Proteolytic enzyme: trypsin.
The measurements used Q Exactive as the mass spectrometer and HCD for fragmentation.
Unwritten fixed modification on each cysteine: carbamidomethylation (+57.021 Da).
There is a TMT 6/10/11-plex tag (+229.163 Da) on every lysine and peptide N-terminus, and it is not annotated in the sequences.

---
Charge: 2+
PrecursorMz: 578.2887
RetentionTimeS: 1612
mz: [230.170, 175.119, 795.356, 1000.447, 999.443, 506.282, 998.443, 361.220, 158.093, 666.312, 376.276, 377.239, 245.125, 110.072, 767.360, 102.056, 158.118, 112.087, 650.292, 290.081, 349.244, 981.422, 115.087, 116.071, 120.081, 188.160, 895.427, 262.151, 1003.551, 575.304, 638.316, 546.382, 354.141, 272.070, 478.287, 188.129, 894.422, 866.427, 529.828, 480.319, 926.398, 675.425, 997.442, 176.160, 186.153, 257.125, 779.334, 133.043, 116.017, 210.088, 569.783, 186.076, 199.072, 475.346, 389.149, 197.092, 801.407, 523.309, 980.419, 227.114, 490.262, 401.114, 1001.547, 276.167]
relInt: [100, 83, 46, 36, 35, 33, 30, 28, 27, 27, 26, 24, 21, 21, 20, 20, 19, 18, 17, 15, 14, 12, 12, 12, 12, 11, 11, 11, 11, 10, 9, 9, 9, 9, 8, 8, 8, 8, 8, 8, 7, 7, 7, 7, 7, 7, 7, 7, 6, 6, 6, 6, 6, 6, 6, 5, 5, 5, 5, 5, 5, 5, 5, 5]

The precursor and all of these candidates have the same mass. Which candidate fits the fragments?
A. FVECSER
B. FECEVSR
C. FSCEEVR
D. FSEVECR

B = FECEVSR.

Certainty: 99%
Ion assignments: 175.12 (y1), 262.15 (y2), 361.22 (y3), 490.26 (y4), 650.29 (y5), 779.33 (y6), 377.24 (b1), 506.28 (b2), 666.31 (b3), 795.36 (b4), 894.42 (b5), 158.09 (y1-NH3), 245.13 (y2-NH3), 349.24 (a1), 478.29 (a2), 638.32 (a3), 767.36 (a4), 866.43 (a5), 389.15 (internal CEV), 102.06 (imm E), 112.09 (imm R-NH3), 120.08 (imm F), 133.04 (imm C(cam)), 230.17 (tag ion)